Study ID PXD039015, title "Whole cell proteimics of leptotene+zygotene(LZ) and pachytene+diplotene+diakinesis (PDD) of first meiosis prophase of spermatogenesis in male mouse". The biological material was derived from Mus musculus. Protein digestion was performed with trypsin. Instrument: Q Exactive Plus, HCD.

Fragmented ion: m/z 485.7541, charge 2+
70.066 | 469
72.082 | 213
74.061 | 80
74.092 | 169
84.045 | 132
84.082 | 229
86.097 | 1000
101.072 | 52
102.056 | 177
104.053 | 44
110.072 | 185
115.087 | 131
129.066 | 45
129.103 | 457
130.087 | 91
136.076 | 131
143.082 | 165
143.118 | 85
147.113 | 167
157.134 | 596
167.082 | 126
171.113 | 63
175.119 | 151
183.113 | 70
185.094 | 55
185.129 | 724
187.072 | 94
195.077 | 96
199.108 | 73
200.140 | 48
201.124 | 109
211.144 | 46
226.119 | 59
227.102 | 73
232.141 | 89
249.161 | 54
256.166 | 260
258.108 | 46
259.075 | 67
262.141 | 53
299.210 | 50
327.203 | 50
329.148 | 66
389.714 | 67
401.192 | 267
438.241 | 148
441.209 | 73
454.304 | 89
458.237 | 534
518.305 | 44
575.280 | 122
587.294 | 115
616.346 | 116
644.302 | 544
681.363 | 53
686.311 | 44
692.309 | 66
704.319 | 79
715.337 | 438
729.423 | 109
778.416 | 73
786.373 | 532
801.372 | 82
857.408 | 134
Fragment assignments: 175.119 y1; 232.141 y2; 458.237 y4; 644.302 y6; 715.337 y7; 786.373 y8; 857.408 y9; 185.129 b2; 256.166 b3; 327.203 b4; 441.209 y4-NH3; 157.134 a2; 299.210 a4; 101.072 int AG-CO; 115.087 int AA-CO; 129.066 int AG; 143.082 int AA; 187.072 int GE; 199.108 int EP-CO; 227.102 int EP; 258.108 int AGE; 329.148 int AAGE; 70.066 Imm-P; 84.045 Imm-E-H2O; 86.097 Imm-L/I; 102.056 Imm-E
Proposed sequence: LAAAGEPEGR, probability 0.99
Molecular formula: C40H67N13O15 | Theoretical neutral mass: 969.4880 Da | Matched intensity: 62% | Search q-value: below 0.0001 | Precursor neutral mass: 969.494 Da